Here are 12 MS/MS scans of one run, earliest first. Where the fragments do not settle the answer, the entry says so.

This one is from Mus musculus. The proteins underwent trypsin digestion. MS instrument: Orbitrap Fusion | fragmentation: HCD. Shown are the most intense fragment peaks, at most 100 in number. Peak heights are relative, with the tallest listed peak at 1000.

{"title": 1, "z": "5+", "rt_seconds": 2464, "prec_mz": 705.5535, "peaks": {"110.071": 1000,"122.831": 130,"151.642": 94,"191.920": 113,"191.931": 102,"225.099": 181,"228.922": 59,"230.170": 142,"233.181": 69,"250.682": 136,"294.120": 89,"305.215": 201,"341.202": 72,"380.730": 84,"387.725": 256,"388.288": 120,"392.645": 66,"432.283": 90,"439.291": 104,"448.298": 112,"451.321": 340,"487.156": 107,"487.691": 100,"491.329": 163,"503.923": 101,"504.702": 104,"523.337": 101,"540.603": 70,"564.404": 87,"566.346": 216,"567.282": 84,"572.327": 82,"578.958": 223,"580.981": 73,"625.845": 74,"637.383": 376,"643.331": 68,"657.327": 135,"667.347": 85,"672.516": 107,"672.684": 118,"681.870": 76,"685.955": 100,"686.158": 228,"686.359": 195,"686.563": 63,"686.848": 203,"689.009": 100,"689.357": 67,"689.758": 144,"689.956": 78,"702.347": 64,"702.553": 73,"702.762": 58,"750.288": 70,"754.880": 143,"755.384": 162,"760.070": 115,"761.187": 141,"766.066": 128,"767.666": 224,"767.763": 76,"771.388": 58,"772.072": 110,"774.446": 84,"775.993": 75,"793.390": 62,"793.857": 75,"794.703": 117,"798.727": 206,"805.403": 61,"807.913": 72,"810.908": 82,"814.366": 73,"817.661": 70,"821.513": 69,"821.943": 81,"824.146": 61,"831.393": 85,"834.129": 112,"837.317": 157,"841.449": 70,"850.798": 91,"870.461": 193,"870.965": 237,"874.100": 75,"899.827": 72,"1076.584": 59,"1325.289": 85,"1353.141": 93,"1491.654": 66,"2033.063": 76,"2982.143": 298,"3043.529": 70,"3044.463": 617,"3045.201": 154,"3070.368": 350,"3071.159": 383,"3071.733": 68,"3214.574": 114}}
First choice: (tmtpro)-AK(tmtpro)S(ph)PAPGLASGDRPPSVSSVHSEGDC(cam)NR 90%
Matched peaks: 110.071 -> immonium H; 225.099 -> y3(2+); 305.215 -> cleaved tag; 439.291 -> b3-H3PO4(2+); 487.691 -> y8(2+); 523.337 -> b5-H3PO4(2+); 572.327 -> b5(2+); 685.955 -> precursor-H3PO4(5+); 686.158 -> precursor-H3PO4(5+)+i; 686.359 -> precursor-H3PO4(5+)+2i; 686.563 -> precursor-H3PO4(5+)+3i; 750.288 -> y6; 814.366 -> y15(2+); 837.317 -> y7; 850.798 -> b20(3+); 870.965 -> b12(2+)

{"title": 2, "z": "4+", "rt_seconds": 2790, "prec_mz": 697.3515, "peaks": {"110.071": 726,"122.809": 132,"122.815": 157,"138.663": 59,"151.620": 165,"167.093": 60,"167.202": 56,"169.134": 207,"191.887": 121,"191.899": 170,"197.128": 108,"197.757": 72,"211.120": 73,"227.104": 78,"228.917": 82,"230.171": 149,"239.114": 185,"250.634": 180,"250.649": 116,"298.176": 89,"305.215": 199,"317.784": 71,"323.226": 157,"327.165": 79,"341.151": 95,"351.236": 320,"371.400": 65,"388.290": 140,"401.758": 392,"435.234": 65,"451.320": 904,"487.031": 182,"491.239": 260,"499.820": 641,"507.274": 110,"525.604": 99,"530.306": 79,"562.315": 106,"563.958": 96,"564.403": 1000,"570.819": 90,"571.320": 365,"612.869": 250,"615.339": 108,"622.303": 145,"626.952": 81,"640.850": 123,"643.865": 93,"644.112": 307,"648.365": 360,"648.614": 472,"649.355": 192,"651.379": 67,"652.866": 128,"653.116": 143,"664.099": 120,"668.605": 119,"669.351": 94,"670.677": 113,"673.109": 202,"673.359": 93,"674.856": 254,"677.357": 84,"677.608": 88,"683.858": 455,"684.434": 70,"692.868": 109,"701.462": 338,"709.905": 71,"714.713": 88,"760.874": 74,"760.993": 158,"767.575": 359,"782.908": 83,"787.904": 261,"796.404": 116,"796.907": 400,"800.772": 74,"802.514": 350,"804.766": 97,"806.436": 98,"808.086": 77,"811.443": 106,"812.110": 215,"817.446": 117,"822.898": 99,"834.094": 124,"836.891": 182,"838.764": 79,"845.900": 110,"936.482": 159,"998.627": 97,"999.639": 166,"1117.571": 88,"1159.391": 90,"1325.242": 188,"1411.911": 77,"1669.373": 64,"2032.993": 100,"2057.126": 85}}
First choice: (tmtpro)-SDDSK(tmtpro)SS(ph)S(ph)PEPVTHLK(tmtpro) 45%; alternatively (tmtpro)-SDDS(ph)K(tmtpro)SSS(ph)PEPVTHLK(tmtpro) 25%; alternatively (tmtpro)-SDDSK(tmtpro)S(ph)SS(ph)PEPVTHLK(tmtpro) 25%
Matched peaks (best match): 110.071 -> immonium H; 298.176 -> int. PVT; 305.215 -> cleaved tag; 351.236 -> y3(2+); 401.758 -> y4(2+); 435.234 -> int. PVTH; 451.320 -> y1; 499.820 -> y6(2+); 507.274 -> b2; 562.315 -> b5-H2O(2+); 564.403 -> y2; 571.320 -> b5(2+); 612.869 -> y8(2+); 622.303 -> b3; 649.355 -> b7-H3PO4(2+); 684.434 -> y3-NH3; 701.462 -> y3; 802.514 -> y4; 845.900 -> b10-H3PO4(2+); 998.627 -> y6

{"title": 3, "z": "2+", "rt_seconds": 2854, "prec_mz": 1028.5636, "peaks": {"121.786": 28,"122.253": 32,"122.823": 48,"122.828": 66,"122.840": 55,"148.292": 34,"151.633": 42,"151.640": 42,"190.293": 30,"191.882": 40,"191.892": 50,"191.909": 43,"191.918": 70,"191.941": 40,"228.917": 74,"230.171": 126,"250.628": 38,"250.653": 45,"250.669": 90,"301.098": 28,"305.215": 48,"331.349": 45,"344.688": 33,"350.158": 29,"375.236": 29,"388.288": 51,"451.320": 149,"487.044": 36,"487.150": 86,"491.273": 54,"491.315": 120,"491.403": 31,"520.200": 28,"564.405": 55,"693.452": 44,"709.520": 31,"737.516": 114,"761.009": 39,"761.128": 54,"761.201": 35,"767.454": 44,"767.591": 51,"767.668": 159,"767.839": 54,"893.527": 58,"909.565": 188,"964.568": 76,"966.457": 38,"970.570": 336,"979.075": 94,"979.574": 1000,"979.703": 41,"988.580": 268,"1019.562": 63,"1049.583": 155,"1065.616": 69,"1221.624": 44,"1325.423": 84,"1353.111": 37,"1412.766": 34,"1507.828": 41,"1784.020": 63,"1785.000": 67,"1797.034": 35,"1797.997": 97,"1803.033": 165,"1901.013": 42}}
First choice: (tmtpro)-K(tmtpro)GDSS(ph)AEELK(tmtpro) 75%; alternatively (tmtpro)-K(tmtpro)GDS(ph)SAEELK(tmtpro) 25%
Matched peaks (best match): 305.215 -> cleaved tag; 451.320 -> y1; 564.405 -> y2; 693.452 -> y3; 709.520 -> a1; 737.516 -> b1; 893.527 -> y5; 909.565 -> b3; 979.574 -> precursor-H3PO4(2+); 1019.562 -> precursor-H2O(2+); 1049.583 -> y7-H3PO4; 1065.616 -> b5-H3PO4; 1221.624 -> y9-H3PO4; 1507.828 -> b9-H3PO4

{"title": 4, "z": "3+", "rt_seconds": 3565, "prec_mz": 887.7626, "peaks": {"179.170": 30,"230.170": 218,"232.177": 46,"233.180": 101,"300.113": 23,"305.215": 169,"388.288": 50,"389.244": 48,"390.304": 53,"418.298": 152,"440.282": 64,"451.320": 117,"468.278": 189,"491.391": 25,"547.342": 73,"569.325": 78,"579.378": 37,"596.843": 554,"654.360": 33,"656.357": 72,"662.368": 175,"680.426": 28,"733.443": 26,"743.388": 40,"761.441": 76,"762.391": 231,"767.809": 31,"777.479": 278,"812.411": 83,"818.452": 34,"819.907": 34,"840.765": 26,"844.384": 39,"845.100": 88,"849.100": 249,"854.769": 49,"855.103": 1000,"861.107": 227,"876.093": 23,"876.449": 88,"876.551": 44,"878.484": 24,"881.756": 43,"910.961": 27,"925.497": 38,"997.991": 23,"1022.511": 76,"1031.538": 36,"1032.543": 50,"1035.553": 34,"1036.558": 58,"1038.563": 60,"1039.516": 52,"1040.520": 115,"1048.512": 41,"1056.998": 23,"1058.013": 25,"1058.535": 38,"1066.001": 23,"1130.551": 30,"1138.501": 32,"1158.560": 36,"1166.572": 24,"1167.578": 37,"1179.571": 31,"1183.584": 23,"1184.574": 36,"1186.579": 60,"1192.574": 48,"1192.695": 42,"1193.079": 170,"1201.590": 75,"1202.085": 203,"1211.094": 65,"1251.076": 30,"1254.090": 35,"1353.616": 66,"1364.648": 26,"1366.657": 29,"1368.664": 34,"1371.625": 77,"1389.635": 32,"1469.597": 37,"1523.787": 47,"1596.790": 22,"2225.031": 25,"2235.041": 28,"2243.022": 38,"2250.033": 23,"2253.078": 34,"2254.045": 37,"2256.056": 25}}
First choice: (tmtpro)-YTSSS(ph)LDSEDC(cam)RVPTQK(tmtpro) 99%
Matched peaks: 305.215 -> cleaved tag; 389.244 -> y4(2+); 440.282 -> a1; 451.320 -> y1; 468.278 -> b1; 569.325 -> b2; 579.378 -> y2; 596.843 -> y7(2+); 654.360 -> y8(2+); 656.357 -> b3; 680.426 -> y3; 743.388 -> b4; 762.391 -> y10(2+); 777.479 -> y4; 812.411 -> b5-H3PO4; 819.907 -> y11(2+); 844.384 -> b12-H3PO4(2+); 855.103 -> precursor-H3PO4(3+); 876.449 -> y12(2+); 876.551 -> y5; 881.756 -> precursor-H2O(3+); 910.961 -> y13-H3PO4(2+); 925.497 -> b6-H3PO4; 997.991 -> y15-H3PO4(2+); 1040.520 -> b7-H3PO4; 1048.512 -> y16-H3PO4(2+); 1056.998 -> b16-H3PO4(2+); 1138.501 -> b7; 1371.625 -> b10-H3PO4; 1469.597 -> b10; 1523.787 -> y10

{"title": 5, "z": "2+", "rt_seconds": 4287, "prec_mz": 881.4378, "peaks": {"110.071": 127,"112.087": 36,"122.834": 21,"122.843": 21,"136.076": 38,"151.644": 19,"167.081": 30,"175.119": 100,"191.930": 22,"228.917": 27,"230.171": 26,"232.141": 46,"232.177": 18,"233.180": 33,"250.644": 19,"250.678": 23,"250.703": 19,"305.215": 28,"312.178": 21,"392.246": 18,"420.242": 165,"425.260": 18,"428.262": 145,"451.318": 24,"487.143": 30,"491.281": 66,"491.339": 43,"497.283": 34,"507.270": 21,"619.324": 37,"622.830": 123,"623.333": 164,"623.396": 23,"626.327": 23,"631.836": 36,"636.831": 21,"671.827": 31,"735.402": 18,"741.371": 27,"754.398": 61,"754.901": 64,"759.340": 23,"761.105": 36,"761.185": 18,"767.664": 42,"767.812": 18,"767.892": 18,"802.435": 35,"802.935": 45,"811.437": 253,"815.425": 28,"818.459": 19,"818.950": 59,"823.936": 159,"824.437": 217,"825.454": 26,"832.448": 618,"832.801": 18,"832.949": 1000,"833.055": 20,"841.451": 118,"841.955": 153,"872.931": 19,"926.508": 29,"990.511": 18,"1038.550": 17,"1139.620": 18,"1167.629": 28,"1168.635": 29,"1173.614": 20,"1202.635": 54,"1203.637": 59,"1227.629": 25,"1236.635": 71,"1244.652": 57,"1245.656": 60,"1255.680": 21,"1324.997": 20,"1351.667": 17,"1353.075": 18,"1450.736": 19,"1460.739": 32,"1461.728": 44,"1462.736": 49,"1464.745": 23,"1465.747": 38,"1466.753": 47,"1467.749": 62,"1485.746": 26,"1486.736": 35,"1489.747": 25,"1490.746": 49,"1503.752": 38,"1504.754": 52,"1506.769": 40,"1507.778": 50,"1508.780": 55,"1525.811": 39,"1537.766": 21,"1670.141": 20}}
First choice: (tmtpro)-DAPFFRES(ph)PVGR 99%
Matched peaks: 112.087 -> immonium R-NH3; 175.119 -> y1; 232.141 -> y2; 305.215 -> cleaved tag; 392.246 -> a1; 420.242 -> b1; 428.262 -> y4; 491.281 -> b2; 497.283 -> y5-H3PO4; 622.830 -> y11-H3PO4(2+); 623.333 -> y11-H3PO4(2+)+i; 626.327 -> y6-H3PO4; 671.827 -> y11(2+); 735.402 -> b4; 832.448 -> precursor-H3PO4(2+); 832.949 -> precursor-H3PO4(2+)+i; 872.931 -> precursor-NH3(2+); 1173.614 -> y10-H3PO4; 1236.635 -> b8-H3PO4; 1244.652 -> y11-H3PO4; 1245.656 -> y11-H3PO4+i

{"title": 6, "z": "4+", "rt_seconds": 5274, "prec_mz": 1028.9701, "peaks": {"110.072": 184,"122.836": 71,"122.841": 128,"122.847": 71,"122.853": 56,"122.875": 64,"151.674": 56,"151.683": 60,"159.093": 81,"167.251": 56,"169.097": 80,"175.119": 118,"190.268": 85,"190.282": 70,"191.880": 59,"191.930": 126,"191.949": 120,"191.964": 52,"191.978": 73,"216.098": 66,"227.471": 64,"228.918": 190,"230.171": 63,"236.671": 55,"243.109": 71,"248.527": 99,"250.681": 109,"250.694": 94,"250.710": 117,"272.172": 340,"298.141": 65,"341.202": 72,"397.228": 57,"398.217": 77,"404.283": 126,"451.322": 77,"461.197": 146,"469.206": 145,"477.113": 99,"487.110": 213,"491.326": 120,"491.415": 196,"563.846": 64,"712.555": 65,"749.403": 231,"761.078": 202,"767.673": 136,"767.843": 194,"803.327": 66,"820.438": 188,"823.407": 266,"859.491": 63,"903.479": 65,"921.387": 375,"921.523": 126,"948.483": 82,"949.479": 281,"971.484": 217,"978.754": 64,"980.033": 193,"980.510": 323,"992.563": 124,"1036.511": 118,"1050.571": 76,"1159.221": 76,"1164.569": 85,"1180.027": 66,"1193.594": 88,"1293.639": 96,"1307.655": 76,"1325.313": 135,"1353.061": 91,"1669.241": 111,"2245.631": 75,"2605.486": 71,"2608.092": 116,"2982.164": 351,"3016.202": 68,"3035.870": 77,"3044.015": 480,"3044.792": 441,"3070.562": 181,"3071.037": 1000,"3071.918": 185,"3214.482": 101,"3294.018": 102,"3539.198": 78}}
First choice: (tmtpro)-VSEEAESQQWDTSK(tmtpro)GDQVS(ph)QNGLPAEQGS(ph)PR 75%; alternatively (tmtpro)-VSEEAESQQWDTS(ph)K(tmtpro)GDQVSQNGLPAEQGS(ph)PR 10%; alternatively (tmtpro)-VSEEAESQQWDT(ph)SK(tmtpro)GDQVSQNGLPAEQGS(ph)PR 5%
Matched peaks (best match): 159.093 -> immonium W; 175.119 -> y1; 272.172 -> y2; 298.141 -> int. PAE; 398.217 -> y4-H3PO4; 404.283 -> b1; 461.197 -> y8(2+); 749.403 -> b4; 820.438 -> b5; 823.407 -> y8-H3PO4; 921.387 -> y8; 949.479 -> b6; 1036.511 -> b7; 1164.569 -> b8; 1193.594 -> b16(2+)

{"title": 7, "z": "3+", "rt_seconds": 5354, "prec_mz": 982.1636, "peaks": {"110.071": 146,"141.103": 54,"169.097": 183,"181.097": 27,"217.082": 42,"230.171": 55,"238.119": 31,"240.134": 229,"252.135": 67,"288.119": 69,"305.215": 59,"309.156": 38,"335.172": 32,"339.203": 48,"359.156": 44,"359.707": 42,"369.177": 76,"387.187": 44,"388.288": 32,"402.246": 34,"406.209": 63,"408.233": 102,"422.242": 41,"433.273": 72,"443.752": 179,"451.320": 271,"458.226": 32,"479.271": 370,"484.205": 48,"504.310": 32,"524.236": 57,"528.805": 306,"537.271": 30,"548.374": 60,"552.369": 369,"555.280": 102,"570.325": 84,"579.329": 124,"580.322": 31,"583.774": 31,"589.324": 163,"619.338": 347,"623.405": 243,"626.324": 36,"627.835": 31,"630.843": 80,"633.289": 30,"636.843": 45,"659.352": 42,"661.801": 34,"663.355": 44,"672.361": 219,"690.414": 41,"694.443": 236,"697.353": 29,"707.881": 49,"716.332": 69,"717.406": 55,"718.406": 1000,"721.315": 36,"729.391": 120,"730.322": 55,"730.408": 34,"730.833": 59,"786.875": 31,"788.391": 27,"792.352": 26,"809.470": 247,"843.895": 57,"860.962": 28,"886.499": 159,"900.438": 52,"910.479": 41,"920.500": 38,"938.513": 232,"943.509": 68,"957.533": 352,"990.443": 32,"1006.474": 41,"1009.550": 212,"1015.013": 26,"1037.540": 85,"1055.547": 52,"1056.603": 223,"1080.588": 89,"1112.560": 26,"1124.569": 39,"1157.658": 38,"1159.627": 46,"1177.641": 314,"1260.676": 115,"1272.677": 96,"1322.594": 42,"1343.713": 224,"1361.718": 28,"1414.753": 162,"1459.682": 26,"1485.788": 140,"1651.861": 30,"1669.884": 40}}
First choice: (tmtpro)-QADVPAAVTDAAATT(ph)PAAEDAATK(tmtpro) 98%
Matched peaks: 141.103 -> int. PA-CO; 169.097 -> int. PA; 217.082 -> int. TD; 240.134 -> int. PAA; 288.119 -> int. TDA; 305.215 -> cleaved tag; 339.203 -> int. VPAA; 359.156 -> int. TDAA; 369.177 -> int. PAAE; 387.187 -> int. AVTD; 433.273 -> b1; 451.320 -> y1; 484.205 -> int. PAAED; 504.310 -> b2; 552.369 -> y2; 555.280 -> int. PAAVTD; 580.322 -> y9-H2O(2+); 589.324 -> y9(2+); 619.338 -> b3; 623.405 -> y3; 630.843 -> y10-H3PO4(2+); 690.414 -> a4; 694.443 -> y4; 718.406 -> b4; 809.470 -> y5; 886.499 -> b6; 920.500 -> y6-H2O; 938.513 -> y6; 957.533 -> b7; 1009.550 -> y7; 1056.603 -> b8; 1080.588 -> y8; 1157.658 -> b9; 1159.627 -> y9-H2O; 1177.641 -> y9; 1260.676 -> y10-H3PO4; 1272.677 -> b10; 1343.713 -> b11; 1361.718 -> y11-H3PO4; 1414.753 -> b12; 1485.788 -> b13; 1669.884 -> b15-H3PO4

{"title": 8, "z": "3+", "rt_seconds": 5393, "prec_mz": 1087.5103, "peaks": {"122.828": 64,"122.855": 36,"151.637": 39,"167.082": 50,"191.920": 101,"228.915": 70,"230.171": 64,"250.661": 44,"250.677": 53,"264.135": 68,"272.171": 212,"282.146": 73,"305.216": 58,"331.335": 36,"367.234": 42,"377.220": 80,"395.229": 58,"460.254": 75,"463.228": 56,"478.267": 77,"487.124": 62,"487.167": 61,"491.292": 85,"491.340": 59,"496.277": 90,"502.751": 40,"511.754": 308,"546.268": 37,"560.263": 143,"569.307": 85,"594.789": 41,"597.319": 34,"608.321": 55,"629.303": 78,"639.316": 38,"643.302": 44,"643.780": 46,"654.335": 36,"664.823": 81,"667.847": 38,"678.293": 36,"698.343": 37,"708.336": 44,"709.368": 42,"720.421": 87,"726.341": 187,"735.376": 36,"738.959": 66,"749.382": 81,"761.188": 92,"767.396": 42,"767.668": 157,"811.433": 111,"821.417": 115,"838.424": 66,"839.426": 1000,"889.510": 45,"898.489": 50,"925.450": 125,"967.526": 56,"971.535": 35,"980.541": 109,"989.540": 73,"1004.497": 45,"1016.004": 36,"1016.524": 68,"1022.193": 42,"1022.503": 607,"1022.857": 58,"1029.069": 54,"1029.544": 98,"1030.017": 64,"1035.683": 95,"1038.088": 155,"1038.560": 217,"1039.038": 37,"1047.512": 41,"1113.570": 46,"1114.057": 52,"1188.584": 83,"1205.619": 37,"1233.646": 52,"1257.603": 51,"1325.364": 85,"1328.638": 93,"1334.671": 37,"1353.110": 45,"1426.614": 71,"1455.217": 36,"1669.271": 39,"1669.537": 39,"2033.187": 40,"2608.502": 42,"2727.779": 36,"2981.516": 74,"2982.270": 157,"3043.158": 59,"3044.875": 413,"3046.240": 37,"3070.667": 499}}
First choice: (tmtpro)-SSC(cam)SLPPSLTTSTLAS(ph)PS(ph)PPSSGHSTPR 98%
Matched peaks: 264.135 -> int. PPS-H2O; 272.171 -> y2; 282.146 -> int. PPS; 305.216 -> cleaved tag; 395.229 -> int. SLPP; 460.254 -> y4; 463.228 -> y9(2+); 496.277 -> int. PPSLT; 502.751 -> y10-H2O(2+); 511.754 -> y10(2+); 546.268 -> y11-H3PO4(2+); 594.789 -> y12-H3PO4(2+); 643.780 -> y12(2+); 654.335 -> y6; 678.293 -> y13-H3PO4(2+); 698.343 -> a4; 708.336 -> b4-H2O; 726.341 -> b4; 811.433 -> a5; 821.417 -> b5-H2O; 839.426 -> b5; 925.450 -> y9; 1004.497 -> y10-H2O; 1022.503 -> y10; 1188.584 -> y12-H3PO4; 1233.646 -> b9; 1426.614 -> y14-H3PO4

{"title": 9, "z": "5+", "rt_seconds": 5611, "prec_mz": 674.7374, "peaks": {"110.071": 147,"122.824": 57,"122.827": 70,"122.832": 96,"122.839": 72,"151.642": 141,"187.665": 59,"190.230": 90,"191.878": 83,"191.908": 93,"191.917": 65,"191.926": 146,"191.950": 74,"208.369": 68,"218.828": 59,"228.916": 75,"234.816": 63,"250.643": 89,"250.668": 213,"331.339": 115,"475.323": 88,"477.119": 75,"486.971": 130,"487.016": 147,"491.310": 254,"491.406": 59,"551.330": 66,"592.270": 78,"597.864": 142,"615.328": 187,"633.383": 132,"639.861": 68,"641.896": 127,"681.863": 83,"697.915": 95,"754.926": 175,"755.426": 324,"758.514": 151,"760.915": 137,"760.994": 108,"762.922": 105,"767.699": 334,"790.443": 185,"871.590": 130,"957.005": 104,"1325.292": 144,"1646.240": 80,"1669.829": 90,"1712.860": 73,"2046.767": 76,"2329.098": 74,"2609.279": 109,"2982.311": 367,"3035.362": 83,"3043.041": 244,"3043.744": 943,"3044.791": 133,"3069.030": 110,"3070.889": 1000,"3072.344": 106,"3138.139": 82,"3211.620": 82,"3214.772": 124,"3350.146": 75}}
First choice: (tmtpro)-LGIAVIHGEAQDAESDLVDGRHS(ph)PPM(ox)VR 60%; alternatively (tmtpro)-LGIAVIHGEAQDAES(ph)DLVDGRHSPPM(ox)VR 30%
Matched peaks (best match): 110.071 -> immonium H; 475.323 -> b2; 551.330 -> y5-CH4SO; 597.864 -> b9(2+); 615.328 -> y5; 633.383 -> b10(2+); 754.926 -> b12(2+); 758.514 -> b5; 790.443 -> b13(2+); 871.590 -> b6

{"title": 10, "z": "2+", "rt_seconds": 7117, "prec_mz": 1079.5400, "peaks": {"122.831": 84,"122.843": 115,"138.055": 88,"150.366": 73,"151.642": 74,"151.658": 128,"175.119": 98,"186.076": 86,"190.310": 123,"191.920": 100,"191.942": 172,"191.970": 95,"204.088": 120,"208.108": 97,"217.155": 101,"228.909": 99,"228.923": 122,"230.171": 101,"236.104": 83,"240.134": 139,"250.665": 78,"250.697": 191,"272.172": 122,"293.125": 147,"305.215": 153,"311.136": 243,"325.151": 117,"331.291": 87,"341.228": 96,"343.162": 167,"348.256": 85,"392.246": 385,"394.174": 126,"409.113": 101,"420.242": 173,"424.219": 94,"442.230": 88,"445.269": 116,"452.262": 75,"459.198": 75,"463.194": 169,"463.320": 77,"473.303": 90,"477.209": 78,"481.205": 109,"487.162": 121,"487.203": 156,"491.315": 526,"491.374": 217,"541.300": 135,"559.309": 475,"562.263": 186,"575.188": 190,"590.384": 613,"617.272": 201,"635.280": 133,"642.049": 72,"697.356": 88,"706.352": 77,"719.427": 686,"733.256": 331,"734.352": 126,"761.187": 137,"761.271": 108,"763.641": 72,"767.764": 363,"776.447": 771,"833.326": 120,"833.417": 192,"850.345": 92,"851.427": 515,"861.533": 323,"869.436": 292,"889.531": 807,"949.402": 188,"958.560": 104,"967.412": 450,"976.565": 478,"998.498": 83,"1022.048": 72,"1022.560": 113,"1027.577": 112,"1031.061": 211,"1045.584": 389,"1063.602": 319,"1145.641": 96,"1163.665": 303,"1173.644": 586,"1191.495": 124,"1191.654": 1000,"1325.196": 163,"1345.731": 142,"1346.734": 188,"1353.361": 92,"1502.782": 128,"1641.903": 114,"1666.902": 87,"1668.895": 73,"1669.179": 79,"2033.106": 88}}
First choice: (tmtpro)-SVVEGISSQPGSS(ph)PSGTVV 90%; alternatively (tmtpro)-SVVEGISSQPGS(ph)SPSGTVV 10%
Matched peaks (best match): 217.155 -> y2; 305.215 -> cleaved tag; 343.162 -> int. PSGT; 392.246 -> b1; 409.113 -> int. PGSS(ph); 442.230 -> int. PSGTV; 463.320 -> a2; 473.303 -> b2-H2O; 491.315 -> b2; 541.300 -> y6-H2O; 559.309 -> y6; 590.384 -> b3; 719.427 -> b4; 776.447 -> b5; 861.533 -> a6; 869.436 -> y10-H3PO4; 889.531 -> b6; 949.402 -> y10-H2O; 958.560 -> b7-H2O; 967.412 -> y10; 976.565 -> b7; 1045.584 -> b8-H2O; 1063.602 -> b8; 1163.665 -> a9; 1173.644 -> b9-H2O; 1191.654 -> b9; 1345.731 -> b11; 1346.734 -> b11+i

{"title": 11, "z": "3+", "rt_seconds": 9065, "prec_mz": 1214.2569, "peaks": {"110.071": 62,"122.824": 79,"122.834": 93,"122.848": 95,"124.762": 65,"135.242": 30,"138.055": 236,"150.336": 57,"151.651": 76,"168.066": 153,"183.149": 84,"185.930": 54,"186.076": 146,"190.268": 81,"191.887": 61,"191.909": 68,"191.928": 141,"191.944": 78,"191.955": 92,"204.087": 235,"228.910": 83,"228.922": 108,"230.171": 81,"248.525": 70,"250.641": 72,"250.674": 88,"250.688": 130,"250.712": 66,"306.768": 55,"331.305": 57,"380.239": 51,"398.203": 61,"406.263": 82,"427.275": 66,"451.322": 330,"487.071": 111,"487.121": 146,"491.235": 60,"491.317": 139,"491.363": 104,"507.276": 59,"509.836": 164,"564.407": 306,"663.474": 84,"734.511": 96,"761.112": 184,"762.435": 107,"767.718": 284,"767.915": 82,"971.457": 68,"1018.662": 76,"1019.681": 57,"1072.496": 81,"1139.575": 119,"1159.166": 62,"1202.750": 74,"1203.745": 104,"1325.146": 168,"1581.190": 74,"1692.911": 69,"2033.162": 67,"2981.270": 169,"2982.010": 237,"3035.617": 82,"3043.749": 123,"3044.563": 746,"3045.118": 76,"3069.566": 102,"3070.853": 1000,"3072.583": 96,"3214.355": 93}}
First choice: (tmtpro)-TLENS(ph)PISS(ph)C(cam)DTSDAEGPLPVNSAAVLK(tmtpro) 30%; alternatively (tmtpro)-TLENS(ph)PIS(ph)SC(cam)DTSDAEGPLPVNSAAVLK(tmtpro) 25%; alternatively (tmtpro)-TLENS(ph)PISSC(cam)DTS(ph)DAEGPLPVNSAAVLK(tmtpro) 20%; alternatively (tmtpro)-TLENS(ph)PISSC(cam)DT(ph)SDAEGPLPVNSAAVLK(tmtpro) 10%
Matched peaks (best match): 406.263 -> b1; 451.322 -> y1; 564.407 -> y2; 663.474 -> y3; 734.511 -> y4; 762.435 -> b4; 1139.575 -> b7; 1202.750 -> y9; 1203.745 -> y9+i

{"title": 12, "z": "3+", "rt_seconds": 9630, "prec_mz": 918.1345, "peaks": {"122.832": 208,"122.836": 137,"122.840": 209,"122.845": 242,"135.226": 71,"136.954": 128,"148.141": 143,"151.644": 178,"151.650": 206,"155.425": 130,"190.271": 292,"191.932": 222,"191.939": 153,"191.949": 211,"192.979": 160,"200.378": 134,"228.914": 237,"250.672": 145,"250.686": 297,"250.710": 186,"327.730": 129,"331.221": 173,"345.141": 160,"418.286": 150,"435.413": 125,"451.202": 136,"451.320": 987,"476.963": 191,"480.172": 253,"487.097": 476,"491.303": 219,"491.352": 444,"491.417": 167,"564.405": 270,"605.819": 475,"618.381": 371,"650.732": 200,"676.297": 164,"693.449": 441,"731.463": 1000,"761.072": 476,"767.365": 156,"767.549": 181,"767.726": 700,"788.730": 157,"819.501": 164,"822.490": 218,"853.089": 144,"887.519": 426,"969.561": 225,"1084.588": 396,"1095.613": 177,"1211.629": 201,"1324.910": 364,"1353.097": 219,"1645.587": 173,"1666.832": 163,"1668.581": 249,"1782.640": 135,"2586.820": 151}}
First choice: (tmtpro)-ELALSS(ph)PEDLTQDFEELK(tmtpro) 65%; alternatively (tmtpro)-ELALS(ph)SPEDLTQDFEELK(tmtpro) 30%
Matched peaks (best match): 345.141 -> int. TQD; 451.320 -> y1; 564.405 -> y2; 618.381 -> b3; 693.449 -> y3; 731.463 -> b4; 822.490 -> y4; 887.519 -> b6-H3PO4; 969.561 -> y5; 1084.588 -> y6